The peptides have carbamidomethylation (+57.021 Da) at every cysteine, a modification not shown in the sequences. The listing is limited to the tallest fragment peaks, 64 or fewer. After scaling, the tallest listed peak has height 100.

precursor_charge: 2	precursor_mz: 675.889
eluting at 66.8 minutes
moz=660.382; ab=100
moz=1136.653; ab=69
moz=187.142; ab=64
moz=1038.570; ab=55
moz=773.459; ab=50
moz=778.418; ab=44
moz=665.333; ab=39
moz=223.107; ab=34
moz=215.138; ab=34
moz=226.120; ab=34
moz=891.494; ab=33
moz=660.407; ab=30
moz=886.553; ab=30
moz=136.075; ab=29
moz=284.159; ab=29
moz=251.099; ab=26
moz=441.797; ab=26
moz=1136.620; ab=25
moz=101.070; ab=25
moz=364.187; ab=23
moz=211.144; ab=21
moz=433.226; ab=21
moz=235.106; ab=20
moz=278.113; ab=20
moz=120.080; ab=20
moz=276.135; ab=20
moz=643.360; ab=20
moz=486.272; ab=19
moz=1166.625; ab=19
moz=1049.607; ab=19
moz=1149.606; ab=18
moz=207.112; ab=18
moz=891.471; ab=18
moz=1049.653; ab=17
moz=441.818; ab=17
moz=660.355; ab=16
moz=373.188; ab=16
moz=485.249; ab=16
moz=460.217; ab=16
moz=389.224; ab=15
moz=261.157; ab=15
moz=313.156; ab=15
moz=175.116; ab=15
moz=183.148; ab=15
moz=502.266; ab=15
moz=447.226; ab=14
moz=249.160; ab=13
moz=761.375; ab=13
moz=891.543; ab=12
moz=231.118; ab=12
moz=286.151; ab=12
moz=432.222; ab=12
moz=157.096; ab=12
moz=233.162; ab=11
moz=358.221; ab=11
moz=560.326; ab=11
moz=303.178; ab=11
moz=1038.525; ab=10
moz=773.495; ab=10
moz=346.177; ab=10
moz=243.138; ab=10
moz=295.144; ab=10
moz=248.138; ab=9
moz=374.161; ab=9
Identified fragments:
mz,ion
175.12,y1 +R
303.18,y2 +Q
660.38,y5 +PLF
773.46,y6 +L
886.55,y7 +L
1049.61,y8 +Y
1136.65,y9 +S
215.14,b2 +TL
286.15,y2-17
433.23,y3-17
643.36,y5-17
284.16,b3-18
447.23,b4-18
187.14,a2
346.18,int. LSY-18
364.19,int. LSY
486.27,int. PLFQ
101.07,immonium Q
120.08,immonium F
136.08,immonium Y
Proposed sequence: TLSYLLPLFQR
Certainty: 99%
Alternatives: -
Calculated mass: 1349.7707 Da
Observed mass: 1349.763 Da

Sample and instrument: Sample species: Mus musculus. The digest was prepared with trypsin. The spectra were recorded on TripleTOF 5600.